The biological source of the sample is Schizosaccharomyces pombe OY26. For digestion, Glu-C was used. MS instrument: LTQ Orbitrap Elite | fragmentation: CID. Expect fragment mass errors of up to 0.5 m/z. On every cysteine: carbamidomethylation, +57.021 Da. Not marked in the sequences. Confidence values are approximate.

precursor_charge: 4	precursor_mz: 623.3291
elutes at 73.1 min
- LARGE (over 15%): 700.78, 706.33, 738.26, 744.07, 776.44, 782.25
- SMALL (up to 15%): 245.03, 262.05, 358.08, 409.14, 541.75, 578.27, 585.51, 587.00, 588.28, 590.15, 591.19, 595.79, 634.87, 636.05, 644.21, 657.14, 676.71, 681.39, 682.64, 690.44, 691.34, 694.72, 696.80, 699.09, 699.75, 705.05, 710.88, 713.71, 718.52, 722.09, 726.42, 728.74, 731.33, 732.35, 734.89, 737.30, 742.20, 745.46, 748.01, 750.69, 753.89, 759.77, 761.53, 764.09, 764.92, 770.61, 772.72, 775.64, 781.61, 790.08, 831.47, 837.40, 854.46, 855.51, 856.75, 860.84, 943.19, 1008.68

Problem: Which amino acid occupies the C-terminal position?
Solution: Glutamate [E].

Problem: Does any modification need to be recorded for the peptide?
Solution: No, there is none to report.

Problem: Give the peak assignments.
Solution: 262.05 = y2 | 682.64 = b18+++ | 706.33 = b19+++ | 744.07 = b20+++ | 782.25 = b21+++

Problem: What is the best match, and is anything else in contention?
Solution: DVLARVNSKVSTQKFQQDALNE - 0.99

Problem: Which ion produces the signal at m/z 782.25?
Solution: m/z: 782.25 | Ion: b21+++ | Description: the first 21 residues (DVLARVNSKVSTQKFQQDALN), charge 3+

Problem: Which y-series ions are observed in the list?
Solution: y2.

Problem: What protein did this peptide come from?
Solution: ATP synthase subunit 4, mitochondrial (atp4, O94373), residues 211 to 232.